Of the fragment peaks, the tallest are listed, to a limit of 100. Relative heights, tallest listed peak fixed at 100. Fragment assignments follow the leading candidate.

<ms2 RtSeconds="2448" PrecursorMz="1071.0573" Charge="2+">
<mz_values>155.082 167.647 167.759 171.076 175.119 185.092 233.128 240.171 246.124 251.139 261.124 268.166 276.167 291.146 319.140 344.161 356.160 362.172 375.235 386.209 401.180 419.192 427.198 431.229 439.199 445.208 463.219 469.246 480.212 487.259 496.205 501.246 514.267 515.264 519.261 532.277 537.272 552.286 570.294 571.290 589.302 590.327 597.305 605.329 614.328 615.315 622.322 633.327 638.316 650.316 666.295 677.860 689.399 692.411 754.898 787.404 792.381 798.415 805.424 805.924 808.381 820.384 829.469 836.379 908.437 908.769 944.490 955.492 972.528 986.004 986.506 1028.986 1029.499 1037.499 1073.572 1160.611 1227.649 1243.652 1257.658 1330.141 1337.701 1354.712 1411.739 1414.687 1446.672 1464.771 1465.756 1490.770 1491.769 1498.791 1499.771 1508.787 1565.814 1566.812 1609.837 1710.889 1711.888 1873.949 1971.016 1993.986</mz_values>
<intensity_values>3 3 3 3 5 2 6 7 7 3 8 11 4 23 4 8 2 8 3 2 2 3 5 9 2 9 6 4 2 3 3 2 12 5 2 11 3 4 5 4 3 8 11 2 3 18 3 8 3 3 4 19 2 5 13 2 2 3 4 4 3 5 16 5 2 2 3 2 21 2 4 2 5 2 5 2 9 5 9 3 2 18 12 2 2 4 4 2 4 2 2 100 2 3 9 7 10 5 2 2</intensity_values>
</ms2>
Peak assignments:
175.119 → y1 +R
276.167 → y2 +T
375.235 → y3 +V
590.327 → y5 +TN
689.399 → y6 +V
972.528 → y8 +PW
1073.572 → y9 +T
1160.611 → y10 +S
1257.658 → y11 +P
1354.712 → y12 +P
677.860 → y12^2+
1411.739 → y13 +G
1508.787 → y14 +P
754.898 → y14^2+
1609.837 → y15 +T
805.424 → y15^2+
1710.889 → y16 +T
1873.949 → y17 +Y
1971.016 → y18 +P
986.004 → y18^2+
268.166 → b2 +(+57.02)-LP
431.229 → b3 +Y
532.277 → b4 +T
633.327 → b5 +T
787.404 → b7 +PG
1490.770 → y14-H2O
1491.769 → y14-NH3
514.267 → b4-H2O
615.315 → b5-H2O
240.171 → a2
605.329 → a5
155.082 → int PG
185.092 → int PS
233.128 → int PY-CO
261.124 → int PY
344.161 → int PYT-H2O
362.172 → int PYT
463.219 → int PYTT
501.246 → int WVTN
537.272 → int PGPPST
805.924 → y15^2+ M+1
986.506 → y18^2+ M+1
1711.888 → y16 M+1
Proposed peptide: (+57.02)-LPYTTPGPPSTPWVTNVTR
Probability: 85%
Alternative assignments: something else, 15%
Monoisotopic mass: 2140.0953 Da
Precursor mass error: +2.2 ppm
Explained intensity: 63%
Cleavages seen: 16 of 18
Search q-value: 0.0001
Order not fixed by the main ion series: P12-W13, T15-N16

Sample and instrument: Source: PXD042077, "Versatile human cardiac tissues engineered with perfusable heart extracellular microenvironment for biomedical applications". The sample analysed here came from Sus scrofa domesticus. Recorded for this sample: material: decellularized heart extracellular matrix hydrogel. Proteolysis: trypsin. Data were collected with HCD fragmentation on Q Exactive HF.